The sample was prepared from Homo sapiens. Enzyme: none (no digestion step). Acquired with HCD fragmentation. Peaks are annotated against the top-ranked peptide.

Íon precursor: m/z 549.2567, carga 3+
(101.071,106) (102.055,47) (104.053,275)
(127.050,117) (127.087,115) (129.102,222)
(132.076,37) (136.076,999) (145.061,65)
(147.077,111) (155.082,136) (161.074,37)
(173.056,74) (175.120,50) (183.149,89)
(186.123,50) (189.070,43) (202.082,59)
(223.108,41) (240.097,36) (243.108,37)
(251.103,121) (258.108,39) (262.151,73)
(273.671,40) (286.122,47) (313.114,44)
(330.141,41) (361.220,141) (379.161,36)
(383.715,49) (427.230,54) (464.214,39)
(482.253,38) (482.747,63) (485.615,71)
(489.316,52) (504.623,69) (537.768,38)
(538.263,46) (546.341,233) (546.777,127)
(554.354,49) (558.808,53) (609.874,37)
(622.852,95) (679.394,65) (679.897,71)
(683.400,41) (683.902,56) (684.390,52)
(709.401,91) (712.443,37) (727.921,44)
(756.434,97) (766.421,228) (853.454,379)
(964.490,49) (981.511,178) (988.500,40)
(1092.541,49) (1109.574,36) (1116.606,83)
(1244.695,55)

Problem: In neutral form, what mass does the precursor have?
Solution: 1644.748 Da [(m/z − 1.00728) × 3].

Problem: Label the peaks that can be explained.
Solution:
- 101.071: immonium Q
- 136.076: immonium Y
- 145.061: a2
- 173.056: b2
- 175.120: y1
- 186.123: internal-GK
- 202.082: internal-SN
- 223.108: internal-YS-CO
- 243.108: internal-NQ
- 251.103: internal-YS
- 262.151: y2
- 273.671: y5 2+
- 330.141: internal-SNQ
- 361.220: y3
- 383.715: y7 2+
- 427.230: y8 2+
- 482.253: y9-H2O 2+
- 482.747: y9-NH3 2+
- 489.316: y4
- 546.341: y5
- 546.777: y10-NH3 2+
- 709.401: y6
- 766.421: y7
- 853.454: y8
- 964.490: y9-NH3
- 981.511: y9
- 1092.541: y10-NH3
- 1109.574: y10

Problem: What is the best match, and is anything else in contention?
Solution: GDYSNQQSGYGKVSR
ID confidence: very high

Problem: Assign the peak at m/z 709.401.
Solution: The annotation at m/z 709.401 is y6, which stands for the last 6 residues (YGKVSR), charge 1+.

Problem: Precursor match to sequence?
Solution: The error is -0.6 ppm, given a calculated m/z of 549.2570.